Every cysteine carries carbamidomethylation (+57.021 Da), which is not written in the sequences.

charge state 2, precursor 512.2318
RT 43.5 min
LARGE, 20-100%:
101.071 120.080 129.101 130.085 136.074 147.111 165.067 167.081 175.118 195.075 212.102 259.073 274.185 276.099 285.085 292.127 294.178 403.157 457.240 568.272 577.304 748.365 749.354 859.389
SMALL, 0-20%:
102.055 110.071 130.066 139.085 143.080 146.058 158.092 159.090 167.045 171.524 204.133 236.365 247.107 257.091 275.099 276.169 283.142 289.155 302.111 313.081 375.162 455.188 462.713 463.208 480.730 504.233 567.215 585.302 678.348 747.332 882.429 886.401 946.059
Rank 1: M(ox)QYQYFK
Confidence: confident, 99%
Other possibilities: none in contention
Elemental formula: C48H66N10O13S
Calculated mass: 1022.4532 Da
Mass error: -4.0 ppm
Intensity explained: 57%
Order not shown by the fragments: M1-Q2
Ions assigned: immonium Y = 136.074, immonium F = 120.080, y1 = 147.111, y1-H2O = 129.101, y1-NH3 = 130.085, y2 = 294.178, int(QY) = 292.127, y3 = 457.240, immonium Q = 101.071, y5 = 748.365, b2 = 276.099, y4-NH3 = 568.272, b2-NH3 = 259.073, b2-CH4SO = 212.102, y6-NH3 = 859.389, y2-H2O = 276.169, int(YQY) = 455.188, y4 = 585.302, b3-CH4SO = 375.162, b4 = 567.215

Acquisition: Proteolysis was carried out with trypsin. Spectra from Q Exactive, fragmentation method HCD.